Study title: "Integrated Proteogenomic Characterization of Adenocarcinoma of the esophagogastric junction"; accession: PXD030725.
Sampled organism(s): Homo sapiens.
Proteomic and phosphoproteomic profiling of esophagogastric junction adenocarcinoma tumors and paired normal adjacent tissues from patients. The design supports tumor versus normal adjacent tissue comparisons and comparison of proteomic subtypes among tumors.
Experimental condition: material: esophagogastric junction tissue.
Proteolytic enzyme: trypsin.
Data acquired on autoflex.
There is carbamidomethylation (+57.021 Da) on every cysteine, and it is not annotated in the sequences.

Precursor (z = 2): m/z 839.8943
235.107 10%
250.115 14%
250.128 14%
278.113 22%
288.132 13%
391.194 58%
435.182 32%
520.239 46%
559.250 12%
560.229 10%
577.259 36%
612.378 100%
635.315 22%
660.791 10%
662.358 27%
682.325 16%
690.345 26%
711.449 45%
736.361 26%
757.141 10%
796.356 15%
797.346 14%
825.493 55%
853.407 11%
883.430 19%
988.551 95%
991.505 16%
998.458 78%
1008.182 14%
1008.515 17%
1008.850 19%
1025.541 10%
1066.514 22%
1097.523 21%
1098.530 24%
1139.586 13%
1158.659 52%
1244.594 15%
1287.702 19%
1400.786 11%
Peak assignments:
m/z 635.315: y5
m/z 736.361: y6 +T
m/z 883.430: y7 +F
m/z 998.458: y8 +D
m/z 1097.523: y9 +V
m/z 1244.594: y10 +F
m/z 235.107: b2 +FS
m/z 435.182: b4 +AE
m/z 288.132: b3-H2O
m/z 1098.530: y9+i
Top hit: FSAEFVDFTSQCLK
Confidence in the match: confident, 99%
Monoisotopic mass: 1677.7709 Da
Mass error: +1.9 ppm
Bond coverage: 7 of 13
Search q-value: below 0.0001
Protein match: Dual specificity mitogen-activated protein kinase kinase 6 (MAP2K6, P52564)
Neutral mass: 1677.774 Da
Another precursor seems to contribute: NYLEGIYNVPVAAVR (2+, m/z 839.45): b2 278.113, b3 391.194, b4 520.239, b5 577.259, y6 612.378, b6 690.345, y7 711.449, y8 825.493, b7 853.407, y9 988.551, b9 1066.514, y11 1158.659, y12 1287.702, y13 1400.786